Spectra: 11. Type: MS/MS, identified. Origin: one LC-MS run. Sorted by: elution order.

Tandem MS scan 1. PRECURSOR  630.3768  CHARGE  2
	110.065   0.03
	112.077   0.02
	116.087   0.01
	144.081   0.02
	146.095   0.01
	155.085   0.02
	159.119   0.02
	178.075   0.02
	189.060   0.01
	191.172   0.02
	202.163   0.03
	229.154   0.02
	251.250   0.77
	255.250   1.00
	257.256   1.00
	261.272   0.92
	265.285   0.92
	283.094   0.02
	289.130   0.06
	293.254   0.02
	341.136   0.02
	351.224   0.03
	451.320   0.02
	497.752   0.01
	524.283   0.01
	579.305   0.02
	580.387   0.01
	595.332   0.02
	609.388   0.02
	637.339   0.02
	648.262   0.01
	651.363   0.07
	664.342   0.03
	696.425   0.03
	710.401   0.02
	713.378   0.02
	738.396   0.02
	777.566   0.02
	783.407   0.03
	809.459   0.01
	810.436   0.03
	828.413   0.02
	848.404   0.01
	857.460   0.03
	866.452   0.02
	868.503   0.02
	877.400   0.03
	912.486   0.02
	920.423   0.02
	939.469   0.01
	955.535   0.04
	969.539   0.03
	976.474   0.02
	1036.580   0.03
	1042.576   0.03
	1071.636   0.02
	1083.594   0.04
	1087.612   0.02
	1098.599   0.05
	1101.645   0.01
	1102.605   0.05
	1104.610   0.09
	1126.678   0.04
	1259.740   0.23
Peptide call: [+304.2071]-SATSSAK[+304.2071]
Confidence: 90%
Peak labels: 451.320 is y1, 609.388 is y3, 651.363 is b4, 696.425 is y4, 710.401 is a5, 738.396 is b5, 868.503 is y6, 1259.740 is precursor

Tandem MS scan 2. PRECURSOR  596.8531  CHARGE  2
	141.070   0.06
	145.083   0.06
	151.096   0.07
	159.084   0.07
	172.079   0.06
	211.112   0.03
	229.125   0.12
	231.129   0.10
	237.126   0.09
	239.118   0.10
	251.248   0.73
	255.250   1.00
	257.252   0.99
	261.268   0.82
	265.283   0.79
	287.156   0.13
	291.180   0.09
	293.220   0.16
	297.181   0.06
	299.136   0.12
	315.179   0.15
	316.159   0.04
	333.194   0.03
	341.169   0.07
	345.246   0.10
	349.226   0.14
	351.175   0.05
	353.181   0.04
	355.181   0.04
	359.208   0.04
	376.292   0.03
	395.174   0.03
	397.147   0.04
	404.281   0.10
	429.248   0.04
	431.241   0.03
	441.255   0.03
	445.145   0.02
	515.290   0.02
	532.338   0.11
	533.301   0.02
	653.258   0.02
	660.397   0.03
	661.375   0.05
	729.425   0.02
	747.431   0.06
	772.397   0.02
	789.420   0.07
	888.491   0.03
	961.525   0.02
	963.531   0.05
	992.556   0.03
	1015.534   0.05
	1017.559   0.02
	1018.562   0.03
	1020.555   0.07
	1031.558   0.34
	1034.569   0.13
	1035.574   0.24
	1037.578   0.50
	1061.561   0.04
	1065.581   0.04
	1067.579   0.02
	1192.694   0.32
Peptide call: [+304.2071]-VQQSLGTR
Confidence: 90%
Peak labels: 315.179 is y3-H2O, 316.159 is y3-NH3, 376.292 is a1, 404.281 is b1, 429.248 is y4-NH3, 515.290 is y5-H2O, 532.338 is b2, 533.301 is y5, 660.397 is b3, 729.425 is b4-H2O, 747.431 is b4, 772.397 is y7-NH3, 789.420 is y7, 1192.694 is precursor

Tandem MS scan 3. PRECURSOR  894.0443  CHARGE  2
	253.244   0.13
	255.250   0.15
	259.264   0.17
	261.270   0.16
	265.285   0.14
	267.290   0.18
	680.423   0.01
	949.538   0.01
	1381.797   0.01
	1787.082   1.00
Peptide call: [+304.2071]-TK[+304.2071]GPDAASK[+304.2071]
Confidence: 90%
Peak labels: 680.423 is y4, 949.538 is y7, 1787.082 is precursor

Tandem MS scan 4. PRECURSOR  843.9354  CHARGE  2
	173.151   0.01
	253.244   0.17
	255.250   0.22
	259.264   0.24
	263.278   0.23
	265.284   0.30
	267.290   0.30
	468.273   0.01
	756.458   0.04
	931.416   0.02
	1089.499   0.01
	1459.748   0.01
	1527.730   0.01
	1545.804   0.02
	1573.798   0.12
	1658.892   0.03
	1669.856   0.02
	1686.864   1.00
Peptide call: [+304.2071]-YTSC[+57.0215]DTGFK[+304.2071]
Confidence: 90%
Peak labels: 468.273 is b1, 756.458 is y4, 931.416 is b5, 1089.499 is b7, 1686.864 is precursor

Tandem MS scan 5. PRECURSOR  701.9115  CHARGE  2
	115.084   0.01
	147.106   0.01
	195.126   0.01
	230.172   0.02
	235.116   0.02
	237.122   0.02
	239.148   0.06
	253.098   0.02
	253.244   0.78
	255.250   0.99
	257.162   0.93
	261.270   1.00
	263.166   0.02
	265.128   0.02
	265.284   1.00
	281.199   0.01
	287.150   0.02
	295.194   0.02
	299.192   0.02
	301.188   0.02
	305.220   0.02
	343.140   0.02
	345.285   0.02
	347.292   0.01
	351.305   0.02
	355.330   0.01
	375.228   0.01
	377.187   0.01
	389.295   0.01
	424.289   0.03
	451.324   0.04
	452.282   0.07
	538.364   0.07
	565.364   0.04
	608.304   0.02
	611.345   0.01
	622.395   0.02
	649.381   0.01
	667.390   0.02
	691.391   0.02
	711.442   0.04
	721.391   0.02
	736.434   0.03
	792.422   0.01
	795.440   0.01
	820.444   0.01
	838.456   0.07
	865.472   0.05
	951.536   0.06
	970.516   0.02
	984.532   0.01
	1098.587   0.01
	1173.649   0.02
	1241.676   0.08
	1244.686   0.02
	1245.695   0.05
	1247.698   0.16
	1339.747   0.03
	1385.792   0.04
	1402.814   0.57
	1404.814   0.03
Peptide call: [+304.2071]-FIGNESK[+304.2071]
Confidence: 90%
Peak labels: 424.289 is a1, 451.324 is y1, 452.282 is b1, 565.364 is b2, 622.395 is b3, 649.381 is y3-H2O, 667.390 is y3, 736.434 is b4, 820.444 is y5-H2O, 838.456 is y5, 865.472 is b5, 951.536 is y6, 1402.814 is precursor

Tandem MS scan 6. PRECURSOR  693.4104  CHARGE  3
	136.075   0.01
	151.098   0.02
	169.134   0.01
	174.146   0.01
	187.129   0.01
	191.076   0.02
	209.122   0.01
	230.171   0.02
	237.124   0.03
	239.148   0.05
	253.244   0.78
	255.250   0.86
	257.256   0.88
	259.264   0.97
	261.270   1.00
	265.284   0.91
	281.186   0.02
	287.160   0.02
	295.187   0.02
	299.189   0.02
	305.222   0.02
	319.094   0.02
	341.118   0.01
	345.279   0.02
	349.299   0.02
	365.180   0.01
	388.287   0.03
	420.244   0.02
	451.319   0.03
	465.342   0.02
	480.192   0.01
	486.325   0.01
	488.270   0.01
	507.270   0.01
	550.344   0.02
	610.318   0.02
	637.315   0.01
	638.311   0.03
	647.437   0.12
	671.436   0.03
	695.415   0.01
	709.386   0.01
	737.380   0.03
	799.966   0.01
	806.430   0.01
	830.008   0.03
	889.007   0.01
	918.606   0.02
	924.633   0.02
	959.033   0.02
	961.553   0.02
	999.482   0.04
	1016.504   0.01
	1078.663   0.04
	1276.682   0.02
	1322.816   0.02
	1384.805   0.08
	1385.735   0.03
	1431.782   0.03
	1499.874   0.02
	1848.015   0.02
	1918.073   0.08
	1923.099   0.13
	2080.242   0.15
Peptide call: [+304.2071]-DSMVFDK[+304.2071]PVK[+304.2071]
Confidence: 90%
Peak labels: 420.244 is b1, 451.319 is y1, 507.270 is b2, 610.318 is a3, 638.311 is b3, 647.437 is y3, 671.436 is y6++, 709.386 is a4, 737.380 is b4, 830.008 is y9++, 999.482 is b6, 1431.782 is b7

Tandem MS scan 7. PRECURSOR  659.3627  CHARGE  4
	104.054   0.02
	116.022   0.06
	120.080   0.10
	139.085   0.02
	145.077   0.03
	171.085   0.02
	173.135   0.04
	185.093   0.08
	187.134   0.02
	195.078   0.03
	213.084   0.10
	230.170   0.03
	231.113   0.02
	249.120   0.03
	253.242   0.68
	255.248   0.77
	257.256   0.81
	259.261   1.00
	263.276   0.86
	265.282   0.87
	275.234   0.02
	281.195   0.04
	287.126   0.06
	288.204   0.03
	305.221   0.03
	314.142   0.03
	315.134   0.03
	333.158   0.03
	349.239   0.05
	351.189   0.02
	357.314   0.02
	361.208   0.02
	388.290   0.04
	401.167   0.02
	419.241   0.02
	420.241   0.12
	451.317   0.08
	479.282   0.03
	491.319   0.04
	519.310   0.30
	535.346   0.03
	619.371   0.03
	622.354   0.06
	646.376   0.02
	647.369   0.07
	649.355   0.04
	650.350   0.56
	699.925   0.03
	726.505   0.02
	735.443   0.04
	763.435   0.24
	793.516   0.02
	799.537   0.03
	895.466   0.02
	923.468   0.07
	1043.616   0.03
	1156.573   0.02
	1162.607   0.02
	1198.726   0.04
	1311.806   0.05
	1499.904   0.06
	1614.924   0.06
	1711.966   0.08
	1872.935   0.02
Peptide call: [+304.2071]-DVMIC[+57.0215]PDTSLEDAK[+304.2071]K[+304.2071]
Confidence: 99%
Peak labels: 104.054 is imm. M, 401.167 is internal-PDTS, 420.241 is b1, 451.317 is y1, 491.319 is a2, 519.310 is b2, 535.346 is y4++, 619.371 is internal-DAK[+304.2071], 622.354 is a3, 650.350 is b3, 699.925 is y7++, 735.443 is a4, 763.435 is b4, 895.466 is a5, 923.468 is b5, 1198.726 is y5, 1311.806 is y6, 1499.904 is y8, 1614.924 is y9, 1711.966 is y10

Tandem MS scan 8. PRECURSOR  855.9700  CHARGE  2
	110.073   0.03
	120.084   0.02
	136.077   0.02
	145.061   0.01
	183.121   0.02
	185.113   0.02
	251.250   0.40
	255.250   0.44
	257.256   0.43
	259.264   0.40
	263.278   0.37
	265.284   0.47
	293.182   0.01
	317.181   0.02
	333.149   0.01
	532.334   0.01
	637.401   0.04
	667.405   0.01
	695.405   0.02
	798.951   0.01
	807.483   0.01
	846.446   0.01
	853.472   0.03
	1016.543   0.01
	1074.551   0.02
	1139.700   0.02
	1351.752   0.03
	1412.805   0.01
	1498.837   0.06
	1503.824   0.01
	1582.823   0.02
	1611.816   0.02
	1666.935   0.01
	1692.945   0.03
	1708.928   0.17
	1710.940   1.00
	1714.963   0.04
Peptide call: [+304.2071]-NLYYTDWK[+304.2071]
Confidence: 90%
Peak labels: 136.077 is imm. Y, 532.334 is b2, 637.401 is y2, 667.405 is a3, 695.405 is b3, 853.472 is y4, 1016.543 is y5, 1074.551 is b6, 1710.940 is precursor

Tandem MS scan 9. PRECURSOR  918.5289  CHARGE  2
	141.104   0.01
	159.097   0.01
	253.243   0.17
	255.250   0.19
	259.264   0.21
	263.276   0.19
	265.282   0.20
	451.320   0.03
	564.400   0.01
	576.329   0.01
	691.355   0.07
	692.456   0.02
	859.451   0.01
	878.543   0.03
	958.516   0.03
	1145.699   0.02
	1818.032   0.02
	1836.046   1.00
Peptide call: [+304.2071]-VGDDPAVWQLK[+304.2071]
Confidence: 90%
Peak labels: 451.320 is y1, 564.400 is y2, 576.329 is b3, 691.355 is b4, 692.456 is y3, 859.451 is b6, 878.543 is y4, 958.516 is b7, 1145.699 is y7, 1836.046 is precursor

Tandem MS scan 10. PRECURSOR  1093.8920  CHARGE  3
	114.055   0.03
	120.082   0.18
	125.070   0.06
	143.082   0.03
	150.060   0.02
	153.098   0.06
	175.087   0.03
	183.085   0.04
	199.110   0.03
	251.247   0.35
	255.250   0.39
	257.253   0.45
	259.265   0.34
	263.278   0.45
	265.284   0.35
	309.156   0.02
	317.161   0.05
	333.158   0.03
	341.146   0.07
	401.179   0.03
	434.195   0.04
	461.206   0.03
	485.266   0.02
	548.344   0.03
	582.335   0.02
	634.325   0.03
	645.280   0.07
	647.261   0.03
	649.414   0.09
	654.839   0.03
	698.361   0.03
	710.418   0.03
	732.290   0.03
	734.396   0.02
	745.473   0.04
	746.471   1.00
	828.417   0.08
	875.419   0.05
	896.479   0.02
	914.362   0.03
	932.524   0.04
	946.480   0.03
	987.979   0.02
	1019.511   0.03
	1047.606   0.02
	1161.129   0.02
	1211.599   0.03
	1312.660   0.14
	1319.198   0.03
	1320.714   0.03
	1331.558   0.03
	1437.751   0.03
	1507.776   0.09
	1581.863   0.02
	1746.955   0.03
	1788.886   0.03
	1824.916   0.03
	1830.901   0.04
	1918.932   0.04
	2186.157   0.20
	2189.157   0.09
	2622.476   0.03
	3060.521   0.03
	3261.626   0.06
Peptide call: [+42.0106]-ASTGSQASDIDK[+304.2071]IFGFFNDGEPPTK[+304.2071]
Confidence: 90%
Peak labels: 114.055 is b1, 120.082 is imm. F, 341.146 is b4-H2O, 645.280 is b7, 649.414 is y3, 654.839 is y9++, 746.471 is y4, 932.524 is y6, 1437.751 is y10-H2O, 1507.776 is b12, 1824.916 is b15

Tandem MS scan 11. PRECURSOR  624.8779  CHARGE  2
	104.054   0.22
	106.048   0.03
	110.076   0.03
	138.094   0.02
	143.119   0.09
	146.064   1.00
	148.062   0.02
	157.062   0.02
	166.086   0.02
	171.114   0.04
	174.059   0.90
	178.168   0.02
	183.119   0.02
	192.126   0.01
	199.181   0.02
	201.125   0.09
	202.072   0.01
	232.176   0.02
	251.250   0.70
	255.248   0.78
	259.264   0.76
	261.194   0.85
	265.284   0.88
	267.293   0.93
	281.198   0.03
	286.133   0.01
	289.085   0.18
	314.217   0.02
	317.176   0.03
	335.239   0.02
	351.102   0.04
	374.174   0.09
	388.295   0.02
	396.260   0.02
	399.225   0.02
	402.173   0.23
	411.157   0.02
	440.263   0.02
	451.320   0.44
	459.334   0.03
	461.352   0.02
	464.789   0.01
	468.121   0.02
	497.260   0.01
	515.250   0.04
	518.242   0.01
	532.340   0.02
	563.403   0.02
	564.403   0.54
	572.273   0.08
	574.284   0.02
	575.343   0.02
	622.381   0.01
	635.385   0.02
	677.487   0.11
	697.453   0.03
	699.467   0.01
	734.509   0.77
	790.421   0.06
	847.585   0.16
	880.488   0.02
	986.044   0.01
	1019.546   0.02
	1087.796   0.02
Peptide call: [+42.0106]-MDLIGLLK[+304.2071]
Confidence: 99%
Peak labels: 104.054 is imm. M, 143.119 is internal-IG-CO, 146.064 is a1, 171.114 is internal-IG, 174.059 is b1, 289.085 is b2, 374.174 is a3, 399.225 is internal-DLIG, 402.173 is b3, 451.320 is y1, 515.250 is b4, 564.403 is y2, 572.273 is b5, 677.487 is y3, 734.509 is y4, 847.585 is y5

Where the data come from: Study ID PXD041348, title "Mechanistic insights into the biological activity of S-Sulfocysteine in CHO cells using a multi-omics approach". The biological material was derived from Cricetulus griseus. The sample: run type: fraction series; strain: CHO-K1 GS; material: cells; extract: tryptic peptides, high pH reversed-phase fraction; fraction: fraction 3. Protein digestion was performed with trypsin. Tandem mass spectra were obtained on timsTOF Pro.